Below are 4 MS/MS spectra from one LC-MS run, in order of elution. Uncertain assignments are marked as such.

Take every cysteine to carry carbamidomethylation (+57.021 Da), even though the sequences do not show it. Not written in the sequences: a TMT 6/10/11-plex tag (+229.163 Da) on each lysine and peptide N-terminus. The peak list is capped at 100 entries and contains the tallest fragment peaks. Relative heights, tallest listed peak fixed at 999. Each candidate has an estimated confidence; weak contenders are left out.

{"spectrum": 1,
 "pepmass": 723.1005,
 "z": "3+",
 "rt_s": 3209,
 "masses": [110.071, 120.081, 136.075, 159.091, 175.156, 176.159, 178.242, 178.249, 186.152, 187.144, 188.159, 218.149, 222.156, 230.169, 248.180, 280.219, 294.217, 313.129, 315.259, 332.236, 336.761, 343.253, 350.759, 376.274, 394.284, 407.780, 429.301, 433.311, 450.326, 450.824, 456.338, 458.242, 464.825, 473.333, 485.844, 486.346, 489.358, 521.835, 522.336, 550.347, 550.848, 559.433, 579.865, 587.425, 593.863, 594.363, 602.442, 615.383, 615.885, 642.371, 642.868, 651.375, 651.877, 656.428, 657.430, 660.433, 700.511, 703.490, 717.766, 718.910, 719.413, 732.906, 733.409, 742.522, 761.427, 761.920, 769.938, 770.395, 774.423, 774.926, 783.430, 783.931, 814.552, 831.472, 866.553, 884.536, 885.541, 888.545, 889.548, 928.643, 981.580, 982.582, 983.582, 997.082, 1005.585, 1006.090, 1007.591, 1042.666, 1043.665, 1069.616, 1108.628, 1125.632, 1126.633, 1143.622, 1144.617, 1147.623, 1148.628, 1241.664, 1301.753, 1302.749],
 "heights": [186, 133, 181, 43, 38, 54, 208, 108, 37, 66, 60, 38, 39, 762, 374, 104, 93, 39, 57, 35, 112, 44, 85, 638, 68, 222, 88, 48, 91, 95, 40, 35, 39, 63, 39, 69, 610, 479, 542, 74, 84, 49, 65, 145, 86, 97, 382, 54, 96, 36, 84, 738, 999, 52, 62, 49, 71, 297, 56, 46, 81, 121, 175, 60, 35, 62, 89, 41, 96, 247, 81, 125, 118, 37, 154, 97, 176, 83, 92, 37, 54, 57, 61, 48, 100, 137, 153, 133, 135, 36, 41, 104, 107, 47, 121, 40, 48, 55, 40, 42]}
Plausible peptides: {"KLNLDGSN(deam)YTLLK": 0.99}
Precursor mass error: -3.3 ppm
Matched intensity: 63%
From protein: Prolow-density lipoprotein receptor-related protein 1 (Lrp1, Q91ZX7)
Residues: 3042-3054
Assignments:
| m/z | ion |
|---|---|
| 136.075 | Imm-Y |
| 230.169 | tag ion |
| 294.217 | b1^2 |
| 350.759 | b2^2 |
| 376.274 | y1 |
| 407.780 | b3^2 |
| 489.358 | y2 |
| 521.835 | b5^2 |
| 522.336 | b5^2 iso1 |
| 550.347 | b6^2 |
| 550.848 | b6^2 iso1 |
| 559.433 | a1 |
| 587.425 | b1 |
| 593.863 | b7^2 |
| 594.363 | b7^2 iso1 |
| 602.442 | y3 |
| 642.371 | b8-18^2 |
| 642.868 | b8-17^2 |
| 651.375 | b8^2 |
| 651.877 | b8^2 iso1 |
| 700.511 | b2 |
| 703.490 | y4 |
| 732.906 | b9^2 |
| 733.409 | b9^2 iso1 |
| 774.423 | b10-18^2 |
| 783.430 | b10^2 |
| 783.931 | b10^2 iso1 |
| 814.552 | b3 |
| 866.553 | y5 |
| 981.580 | y6 |
| 982.582 | y6 iso1 |
| 983.582 | y6 iso2 |
| 1042.666 | b5 |
| 1043.665 | b5 iso1 |
| 1125.632 | y8 |
| 1126.633 | y8 iso1 |
| 1301.753 | b8 |
| 1302.749 | b8 iso1 |

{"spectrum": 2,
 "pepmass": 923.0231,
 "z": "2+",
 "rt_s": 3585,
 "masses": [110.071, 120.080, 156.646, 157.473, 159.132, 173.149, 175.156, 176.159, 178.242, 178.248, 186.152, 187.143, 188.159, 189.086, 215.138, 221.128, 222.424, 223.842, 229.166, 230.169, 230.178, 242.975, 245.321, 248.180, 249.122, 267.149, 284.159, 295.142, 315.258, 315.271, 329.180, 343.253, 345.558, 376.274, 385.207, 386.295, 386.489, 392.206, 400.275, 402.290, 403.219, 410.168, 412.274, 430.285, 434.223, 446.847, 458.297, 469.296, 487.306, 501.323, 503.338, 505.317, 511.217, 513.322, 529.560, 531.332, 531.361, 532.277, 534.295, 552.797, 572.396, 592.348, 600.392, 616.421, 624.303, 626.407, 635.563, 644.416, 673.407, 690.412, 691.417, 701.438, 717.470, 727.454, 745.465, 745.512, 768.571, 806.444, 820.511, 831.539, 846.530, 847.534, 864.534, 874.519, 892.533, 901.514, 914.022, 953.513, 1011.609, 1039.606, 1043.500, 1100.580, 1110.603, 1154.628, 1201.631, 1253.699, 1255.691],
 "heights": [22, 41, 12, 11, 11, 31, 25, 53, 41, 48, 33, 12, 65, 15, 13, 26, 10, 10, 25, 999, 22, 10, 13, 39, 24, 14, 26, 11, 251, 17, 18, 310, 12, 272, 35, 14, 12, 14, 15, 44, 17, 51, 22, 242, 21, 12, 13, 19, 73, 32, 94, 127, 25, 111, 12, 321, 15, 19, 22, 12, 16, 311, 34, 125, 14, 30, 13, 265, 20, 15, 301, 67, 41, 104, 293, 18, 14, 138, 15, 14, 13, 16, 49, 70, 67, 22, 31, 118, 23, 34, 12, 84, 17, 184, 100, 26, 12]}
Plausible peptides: {"ISTLTFFN(deam)VSEK": 0.99}
Precursor mass error: -1.1 ppm
Matched intensity: 83%
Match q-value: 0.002
From protein: Opioid binding protein/cell adhesion molecule-like (Opcml, G5E8G3)
Residues: 278-289
Assignments:
| m/z | ion |
|---|---|
| 120.080 | Imm-F |
| 187.143 | int. TL-28 |
| 189.086 | int. ST |
| 215.138 | int. TL |
| 221.128 | int. TF-28 |
| 230.169 | tag ion |
| 249.122 | int. TF |
| 267.149 | int. FF-28 |
| 295.142 | int. FF |
| 315.258 | a1 |
| 343.253 | b1 |
| 376.274 | y1 |
| 402.290 | a2 |
| 403.219 | int. STLT |
| 410.168 | int. FFN(deam) |
| 412.274 | b2-18 |
| 430.285 | b2 |
| 487.306 | y2-18 |
| 503.338 | a3 |
| 505.317 | y2 |
| 511.217 | int. TFFN(deam) |
| 513.322 | b3-18 |
| 531.332 | b3 |
| 592.348 | y3 |
| 616.421 | a4 |
| 626.407 | b4-18 |
| 644.416 | b4 |
| 673.407 | y4-18 |
| 691.417 | y4 |
| 717.470 | a5 |
| 727.454 | b5-18 |
| 745.465 | b5 |
| 806.444 | y5 |
| 864.534 | a6 |
| 874.519 | b6-18 |
| 892.533 | b6 |
| 914.022 | precursor-18^2 |
| 953.513 | y6 |
| 1011.609 | a7 |
| 1039.606 | b7 |
| 1100.580 | y7 |
| 1154.628 | b8 |
| 1201.631 | y8 |
| 1253.699 | b9 |

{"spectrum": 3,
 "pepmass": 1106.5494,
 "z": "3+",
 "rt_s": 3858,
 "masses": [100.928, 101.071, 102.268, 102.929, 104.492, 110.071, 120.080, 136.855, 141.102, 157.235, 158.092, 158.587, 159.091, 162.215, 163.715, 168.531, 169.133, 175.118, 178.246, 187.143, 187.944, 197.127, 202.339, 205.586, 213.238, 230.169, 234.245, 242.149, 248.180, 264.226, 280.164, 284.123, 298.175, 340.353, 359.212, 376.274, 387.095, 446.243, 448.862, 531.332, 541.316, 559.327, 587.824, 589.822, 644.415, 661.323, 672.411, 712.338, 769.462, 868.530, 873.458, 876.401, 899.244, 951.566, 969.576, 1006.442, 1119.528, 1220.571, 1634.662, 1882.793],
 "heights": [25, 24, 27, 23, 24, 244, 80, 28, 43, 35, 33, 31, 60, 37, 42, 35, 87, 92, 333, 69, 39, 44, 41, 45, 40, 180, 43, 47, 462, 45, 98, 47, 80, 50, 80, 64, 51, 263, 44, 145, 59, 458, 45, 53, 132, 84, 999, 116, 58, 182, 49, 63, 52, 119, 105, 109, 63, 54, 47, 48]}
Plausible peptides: {"ESLLPVTLQCN(deam)LTSSSHTLMYSYWTR": 0.40, "ESLLPVTLQCNLTSSSHTLMYSYWTR isolated at M+1": 0.40, "ESLLPVTLQ(deam)CNLTSSSHTLMYSYWTR": 0.10}
From protein: Neuroplastin (Nptn, P97300)
Residues: 160-185
Assignments for the leading candidate:
| m/z | ion |
|---|---|
| 101.071 | Imm-Q |
| 110.071 | Imm-H |
| 158.092 | y1-17 |
| 159.091 | Imm-W |
| 169.133 | int. PV-28 |
| 175.118 | y1 |
| 197.127 | int. PV |
| 230.169 | tag ion |
| 242.149 | int. LQ |
| 280.164 | int. PVT-18 |
| 298.175 | int. PVT |
| 359.212 | b1 |
| 446.243 | b2 |
| 531.332 | a3 |
| 541.316 | b3-18 |
| 559.327 | b3 |
| 644.415 | a4 |
| 672.411 | b4 |
| 712.338 | y5 |
| 769.462 | b5 |
| 868.530 | b6 |
| 951.566 | b7-18 |
| 969.576 | b7 |
| 1006.442 | y7 |
| 1119.528 | y8 |
| 1220.571 | y9 |

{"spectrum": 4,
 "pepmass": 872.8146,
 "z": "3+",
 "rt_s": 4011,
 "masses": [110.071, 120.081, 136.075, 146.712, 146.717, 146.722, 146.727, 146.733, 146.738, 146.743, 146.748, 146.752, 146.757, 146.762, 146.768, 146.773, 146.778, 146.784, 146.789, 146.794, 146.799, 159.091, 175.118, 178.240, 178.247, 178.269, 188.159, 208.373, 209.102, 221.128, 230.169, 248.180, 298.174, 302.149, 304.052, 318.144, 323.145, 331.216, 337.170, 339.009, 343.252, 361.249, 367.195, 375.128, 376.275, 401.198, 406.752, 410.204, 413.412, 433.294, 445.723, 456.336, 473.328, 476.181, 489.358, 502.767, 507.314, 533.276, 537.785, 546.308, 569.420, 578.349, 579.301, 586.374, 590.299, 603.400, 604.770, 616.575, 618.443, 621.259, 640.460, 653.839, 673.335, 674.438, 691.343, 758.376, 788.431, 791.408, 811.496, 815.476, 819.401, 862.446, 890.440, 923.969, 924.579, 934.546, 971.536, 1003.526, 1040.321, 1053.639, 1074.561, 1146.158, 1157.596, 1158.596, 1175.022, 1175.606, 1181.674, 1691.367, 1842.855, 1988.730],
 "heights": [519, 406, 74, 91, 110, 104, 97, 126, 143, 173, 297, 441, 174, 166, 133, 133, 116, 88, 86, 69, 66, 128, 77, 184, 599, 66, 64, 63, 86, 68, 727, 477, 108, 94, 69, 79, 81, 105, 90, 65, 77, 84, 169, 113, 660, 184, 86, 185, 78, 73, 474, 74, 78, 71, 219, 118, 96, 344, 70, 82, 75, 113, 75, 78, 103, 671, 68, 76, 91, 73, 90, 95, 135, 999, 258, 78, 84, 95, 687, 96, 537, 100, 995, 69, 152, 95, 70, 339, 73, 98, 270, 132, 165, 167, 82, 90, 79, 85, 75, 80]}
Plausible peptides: {"TSN(deam)GTQALATFIEQLHANIK": 0.98}
Precursor mass error: -4.0 ppm
Matched intensity: 50%
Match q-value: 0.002
From protein: Laminin subunit alpha-1 (Lama1, P19137)
Residues: 1657-1676
Assignments:
| m/z | ion |
|---|---|
| 110.071 | Imm-H |
| 120.081 | Imm-F |
| 209.102 | int. HA |
| 230.169 | tag ion |
| 323.145 | int. HAN |
| 331.216 | b1 |
| 376.275 | y1 |
| 489.358 | y2 |
| 533.276 | b3 |
| 586.374 | y3-17 |
| 590.299 | b4 |
| 603.400 | y3 |
| 673.335 | b5-18 |
| 674.438 | y4 |
| 691.343 | b5 |
| 791.408 | a6 |
| 811.496 | y5 |
| 819.401 | b6 |
| 862.446 | a7 |
| 890.440 | b7 |
| 924.579 | y6 |
| 1003.526 | b8 |
| 1074.561 | b9 |
| 1157.596 | b10-18 |
| 1158.596 | b10-18 iso1 |
| 1175.606 | b10 |
| 1181.674 | y8 |

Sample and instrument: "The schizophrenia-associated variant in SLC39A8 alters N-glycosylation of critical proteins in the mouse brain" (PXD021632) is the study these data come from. The material is from Mus musculus. The study asks whether the schizophrenia-associated A391T variant of the manganese transporter SLC39A8 changes protein N-glycosylation in the brain, using homozygous knock-in mice compared with wild type. Cortex N-glycopeptides from several mice were enriched, TMT-labelled, pooled and fractionated by high-pH reversed phase. These runs are fractions of one multiplexed pool. Cortex lysed in SDS, S-trap tryptic digestion, N-glycopeptide enrichment by HILIC and multi-lectin (ConA, WGA, RCA120), PNGase F deglycosylation, TMT 10-plex labelling, high-pH fractionation into 15 fractions, Orbitrap Fusion Lumos LC-MS/MS. Protease used: trypsin. Peptides were fragmented with HCD and the spectra were recorded on Orbitrap Fusion Lumos.